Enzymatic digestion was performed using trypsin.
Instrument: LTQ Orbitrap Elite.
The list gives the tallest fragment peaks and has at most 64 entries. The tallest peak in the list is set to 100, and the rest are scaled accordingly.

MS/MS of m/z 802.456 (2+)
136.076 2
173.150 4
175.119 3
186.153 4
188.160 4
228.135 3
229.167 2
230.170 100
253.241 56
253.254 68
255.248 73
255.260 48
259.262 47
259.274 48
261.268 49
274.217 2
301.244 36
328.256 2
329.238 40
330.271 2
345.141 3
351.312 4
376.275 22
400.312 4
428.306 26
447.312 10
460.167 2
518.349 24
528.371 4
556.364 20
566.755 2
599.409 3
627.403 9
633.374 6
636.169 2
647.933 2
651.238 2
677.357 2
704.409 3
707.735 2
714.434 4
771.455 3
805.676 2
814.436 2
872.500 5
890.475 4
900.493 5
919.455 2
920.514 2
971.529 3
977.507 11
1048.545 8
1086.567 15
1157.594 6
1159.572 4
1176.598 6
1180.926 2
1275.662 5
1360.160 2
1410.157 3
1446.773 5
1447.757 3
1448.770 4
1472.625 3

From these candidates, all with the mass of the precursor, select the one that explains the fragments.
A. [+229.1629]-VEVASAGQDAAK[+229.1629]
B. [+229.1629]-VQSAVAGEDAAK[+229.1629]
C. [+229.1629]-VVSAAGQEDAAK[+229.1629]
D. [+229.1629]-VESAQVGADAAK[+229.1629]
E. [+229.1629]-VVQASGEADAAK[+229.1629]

[+229.1629]-VVQASGEADAAK[+229.1629] (E).

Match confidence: 99%
Peak labels: 230.170 is whole tag, 301.244 is a1, 329.238 is b1, 345.141 is int. ASGE, 376.275 is y1, 400.312 is a2, 428.306 is b2, 447.312 is y2, 518.349 is y3, 528.371 is a3, 556.364 is b3, 599.409 is a4, 627.403 is b4, 633.374 is y4, 704.409 is y5, 714.434 is b5, 771.455 is b6, 872.500 is a7, 890.475 is y7, 900.493 is b7, 971.529 is b8, 977.507 is y8, 1048.545 is y9, 1086.567 is b9, 1157.594 is b10, 1159.572 is y10-NH3, 1176.598 is y10, 1275.662 is y11